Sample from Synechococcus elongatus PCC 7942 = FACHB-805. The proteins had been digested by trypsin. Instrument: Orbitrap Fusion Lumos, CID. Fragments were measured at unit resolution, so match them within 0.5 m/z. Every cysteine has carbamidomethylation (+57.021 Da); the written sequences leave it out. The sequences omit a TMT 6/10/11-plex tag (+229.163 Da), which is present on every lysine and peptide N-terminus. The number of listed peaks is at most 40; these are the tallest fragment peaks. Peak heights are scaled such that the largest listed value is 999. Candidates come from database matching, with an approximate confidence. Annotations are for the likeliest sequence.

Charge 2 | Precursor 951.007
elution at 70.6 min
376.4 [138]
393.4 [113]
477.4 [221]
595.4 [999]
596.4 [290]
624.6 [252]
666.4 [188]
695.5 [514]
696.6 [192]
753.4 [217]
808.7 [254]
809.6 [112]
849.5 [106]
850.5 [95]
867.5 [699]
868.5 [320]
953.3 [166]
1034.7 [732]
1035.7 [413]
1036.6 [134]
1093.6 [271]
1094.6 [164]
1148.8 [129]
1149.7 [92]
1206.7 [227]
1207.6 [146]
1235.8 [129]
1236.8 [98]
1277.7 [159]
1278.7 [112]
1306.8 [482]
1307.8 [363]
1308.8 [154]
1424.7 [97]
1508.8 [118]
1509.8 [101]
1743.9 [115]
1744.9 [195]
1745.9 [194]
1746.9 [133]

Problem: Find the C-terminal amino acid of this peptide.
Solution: Residue: lysine (K).

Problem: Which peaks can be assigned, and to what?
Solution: 376.4 -> y1; 477.4 -> y2; 624.6 -> y3; 695.5 -> y4; 808.7 -> y5; 1034.7 -> y7; 1148.8 -> y8; 1235.8 -> y9; 1306.8 -> y10; 393.4 -> b1; 595.4 -> b3; 666.4 -> b4; 753.4 -> b5; 867.5 -> b6; 1093.6 -> b8; 1206.7 -> b9; 1277.7 -> b10; 1424.7 -> b11; 849.5 -> b6-H2O; 1508.8 -> y12 or b12-NH3; 596.4 -> b3 isotope; 696.6 -> y4 isotope; 809.6 -> y5 isotope; 868.5 -> b6 isotope; 1035.7 -> y7 isotope; 1094.6 -> b8 isotope; 1149.7 -> y8 isotope; 1207.6 -> b9 isotope; 1236.8 -> y9 isotope; 1278.7 -> b10 isotope; 1307.8 -> y10 isotope

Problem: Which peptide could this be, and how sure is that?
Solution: YSDASNPEIAFTK
Reliability: 99%